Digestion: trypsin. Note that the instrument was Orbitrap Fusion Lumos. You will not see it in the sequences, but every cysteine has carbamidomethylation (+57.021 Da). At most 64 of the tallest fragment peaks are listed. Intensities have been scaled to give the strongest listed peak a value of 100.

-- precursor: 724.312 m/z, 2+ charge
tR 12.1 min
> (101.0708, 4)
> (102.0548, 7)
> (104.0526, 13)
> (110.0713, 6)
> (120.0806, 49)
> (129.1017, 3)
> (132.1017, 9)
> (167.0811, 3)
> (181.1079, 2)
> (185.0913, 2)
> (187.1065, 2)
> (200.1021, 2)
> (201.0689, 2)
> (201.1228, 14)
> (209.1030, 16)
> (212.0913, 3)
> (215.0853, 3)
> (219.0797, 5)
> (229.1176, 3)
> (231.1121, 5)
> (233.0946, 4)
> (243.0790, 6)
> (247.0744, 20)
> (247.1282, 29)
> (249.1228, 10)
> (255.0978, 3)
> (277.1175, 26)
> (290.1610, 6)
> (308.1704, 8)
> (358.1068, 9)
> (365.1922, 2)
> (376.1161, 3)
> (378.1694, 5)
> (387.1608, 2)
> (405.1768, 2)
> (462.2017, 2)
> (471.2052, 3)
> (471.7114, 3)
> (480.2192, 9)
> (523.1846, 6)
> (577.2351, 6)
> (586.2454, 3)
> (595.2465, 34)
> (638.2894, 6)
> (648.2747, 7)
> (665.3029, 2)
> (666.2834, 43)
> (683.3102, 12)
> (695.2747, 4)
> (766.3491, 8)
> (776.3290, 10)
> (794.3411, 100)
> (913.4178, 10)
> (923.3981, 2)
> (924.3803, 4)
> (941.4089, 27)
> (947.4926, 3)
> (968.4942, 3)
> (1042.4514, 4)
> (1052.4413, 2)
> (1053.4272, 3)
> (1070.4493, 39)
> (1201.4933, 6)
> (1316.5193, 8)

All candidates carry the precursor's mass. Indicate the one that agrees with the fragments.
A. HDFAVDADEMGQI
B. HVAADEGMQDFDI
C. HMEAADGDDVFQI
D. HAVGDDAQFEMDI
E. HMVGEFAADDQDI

Option D.

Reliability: near certain
Assignments: 101.07 (imm(Q)), 102.05 (imm(E)), 104.05 (imm(M)), 110.07 (imm(H)), 120.08 (imm(F)), 132.10 (y1+), 181.11 (a2+), 200.10 (int(AQ)), 209.10 (b2+), 219.08 (int(MD-CO)), 229.12 (y2-H2O+), 247.07 (int(MD)), 247.13 (y2+), 249.12 (int(FE-CO)), 277.12 (int(FE)), 290.16 (b3-H2O+), 308.17 (b3+), 358.11 (int(EMD-H2O)), 365.19 (b4+), 376.12 (int(EMD)), 378.17 (y3+), 405.18 (int(QFE)), 471.21 (b9++), 471.71 (b9++ 13C), 480.22 (b5+), 523.18 (int(FEMD)), 577.24 (b6-H2O+), 595.25 (b6+), 638.29 (a7+), 648.27 (b7-H2O+), 666.28 (b7+), 766.35 (a8+), 776.33 (b8-H2O+), 794.34 (b8+), 913.42 (a9+), 923.40 (b9-H2O+), 924.38 (b9-NH3+), 941.41 (b9+), 1042.45 (a10+), 1052.44 (b10-H2O+), 1053.43 (b10-NH3+), 1070.45 (b10+), 1201.49 (b11+), 1316.52 (b12+)